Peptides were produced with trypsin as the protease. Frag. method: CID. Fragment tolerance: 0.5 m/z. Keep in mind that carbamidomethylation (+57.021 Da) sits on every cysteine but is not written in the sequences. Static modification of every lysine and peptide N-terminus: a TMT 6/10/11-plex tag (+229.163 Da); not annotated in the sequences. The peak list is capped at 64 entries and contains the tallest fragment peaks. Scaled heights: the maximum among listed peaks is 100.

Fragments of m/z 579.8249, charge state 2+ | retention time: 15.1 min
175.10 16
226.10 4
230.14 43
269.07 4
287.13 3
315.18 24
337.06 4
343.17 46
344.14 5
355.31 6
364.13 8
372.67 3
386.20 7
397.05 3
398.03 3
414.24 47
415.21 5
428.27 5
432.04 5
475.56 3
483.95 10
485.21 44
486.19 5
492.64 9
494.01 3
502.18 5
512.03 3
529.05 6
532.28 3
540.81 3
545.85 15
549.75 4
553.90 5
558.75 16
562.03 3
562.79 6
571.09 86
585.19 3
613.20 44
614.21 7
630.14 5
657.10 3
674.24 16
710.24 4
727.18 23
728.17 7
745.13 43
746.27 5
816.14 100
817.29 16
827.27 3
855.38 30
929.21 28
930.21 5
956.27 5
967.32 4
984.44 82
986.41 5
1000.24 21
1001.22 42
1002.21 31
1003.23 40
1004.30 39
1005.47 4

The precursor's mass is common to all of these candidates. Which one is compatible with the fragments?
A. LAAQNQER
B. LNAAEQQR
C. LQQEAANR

A fits best.

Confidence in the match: 0.99
Peak assignments: 175.10 y1; 432.04 y3; 674.24 y5; 745.13 y6; 816.14 y7; 343.17 b1; 414.24 b2; 485.21 b3; 613.20 b4; 855.38 b6; 984.44 b7; 287.13 y2-NH3; 529.05 y4-NH3; 657.10 y5-NH3; 710.24 b5-NH3; 967.32 b7-NH3; 315.18 a1; 386.20 a2; 727.18 b5 or y6-H2O; 571.09 p-H2O++; 486.19 b3 isotope; 614.21 b4 isotope; 746.27 y6 isotope; 817.29 y7 isotope